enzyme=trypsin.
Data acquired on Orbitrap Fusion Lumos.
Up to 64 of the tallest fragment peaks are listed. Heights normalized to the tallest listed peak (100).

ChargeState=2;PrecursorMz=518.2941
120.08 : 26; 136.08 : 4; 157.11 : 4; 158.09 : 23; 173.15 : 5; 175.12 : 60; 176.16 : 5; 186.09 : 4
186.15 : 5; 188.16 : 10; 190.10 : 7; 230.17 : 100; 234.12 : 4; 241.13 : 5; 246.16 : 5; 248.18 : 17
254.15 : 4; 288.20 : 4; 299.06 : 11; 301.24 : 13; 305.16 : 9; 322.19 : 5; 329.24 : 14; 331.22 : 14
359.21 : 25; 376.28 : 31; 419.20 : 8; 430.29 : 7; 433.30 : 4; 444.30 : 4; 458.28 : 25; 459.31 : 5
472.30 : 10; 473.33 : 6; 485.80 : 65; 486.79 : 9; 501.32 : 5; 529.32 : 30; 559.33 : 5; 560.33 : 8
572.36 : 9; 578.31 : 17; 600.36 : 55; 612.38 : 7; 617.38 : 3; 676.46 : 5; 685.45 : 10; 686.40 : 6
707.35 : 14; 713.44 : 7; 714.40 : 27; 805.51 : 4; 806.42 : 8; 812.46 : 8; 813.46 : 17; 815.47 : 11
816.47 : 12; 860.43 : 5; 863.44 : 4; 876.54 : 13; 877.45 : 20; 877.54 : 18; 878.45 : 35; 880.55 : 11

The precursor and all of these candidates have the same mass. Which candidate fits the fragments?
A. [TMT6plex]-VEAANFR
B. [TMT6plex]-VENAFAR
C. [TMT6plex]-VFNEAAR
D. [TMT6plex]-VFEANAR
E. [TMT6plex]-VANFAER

[TMT6plex]-VEAANFR, option A.

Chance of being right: 0.99
Annotated peaks: imm F (120.08) | y(1)-H2O (157.11) | y(1)-NH3 (158.09) | y(1) (175.12) | whole tag (230.17) | a(1) (301.24) | y(2)-NH3 (305.16) | y(2) (322.19) | b(1) (329.24) | y(3)-NH3 (419.20) | a(2) (430.29) | b(2) (458.28) | a(3) (501.32) | b(3) (529.32) | a(4) (572.36) | y(5) (578.31) | b(4) (600.36) | a(5) (686.40) | y(6) (707.35) | b(5) (714.40)